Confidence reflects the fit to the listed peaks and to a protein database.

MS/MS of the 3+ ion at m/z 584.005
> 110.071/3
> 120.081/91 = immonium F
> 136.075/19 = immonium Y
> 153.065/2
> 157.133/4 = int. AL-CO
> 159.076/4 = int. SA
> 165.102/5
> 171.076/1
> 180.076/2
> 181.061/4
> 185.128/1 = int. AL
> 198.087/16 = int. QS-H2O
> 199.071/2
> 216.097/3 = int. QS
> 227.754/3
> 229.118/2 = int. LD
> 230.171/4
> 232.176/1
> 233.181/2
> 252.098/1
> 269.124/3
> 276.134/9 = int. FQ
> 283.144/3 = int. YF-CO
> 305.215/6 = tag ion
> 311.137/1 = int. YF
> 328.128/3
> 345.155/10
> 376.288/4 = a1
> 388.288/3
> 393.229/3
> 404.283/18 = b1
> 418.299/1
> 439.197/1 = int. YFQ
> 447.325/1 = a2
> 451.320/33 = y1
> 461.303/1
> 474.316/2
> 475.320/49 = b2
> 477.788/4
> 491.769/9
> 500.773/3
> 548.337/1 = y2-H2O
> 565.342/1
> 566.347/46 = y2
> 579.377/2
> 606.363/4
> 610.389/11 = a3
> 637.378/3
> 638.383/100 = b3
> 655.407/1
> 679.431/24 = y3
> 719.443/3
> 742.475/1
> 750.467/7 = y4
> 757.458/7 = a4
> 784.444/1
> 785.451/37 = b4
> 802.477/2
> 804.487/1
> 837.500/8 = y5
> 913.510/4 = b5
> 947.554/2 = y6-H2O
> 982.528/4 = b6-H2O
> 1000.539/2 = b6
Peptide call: (tmtpro)-VAYFQSALDK(tmtpro)
Probability correct: 0.99
Other contenders: -
Modifications: a TMTpro tag on the N-terminus and a TMTpro tag on K10 | Theoretical neutral mass: 1748.9958 Da | Share of listed intensity explained: 85% | Bonds covered: 9 of 9 | Taxon: Homo sapiens | Neutral mass: 1748.993 Da | Residues the ladder does not order: none

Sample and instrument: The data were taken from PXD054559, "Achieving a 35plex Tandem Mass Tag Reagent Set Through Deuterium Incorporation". This one is from Homo sapiens. The sample: material: cells. enzyme=trypsin. The fragments were produced by HCD.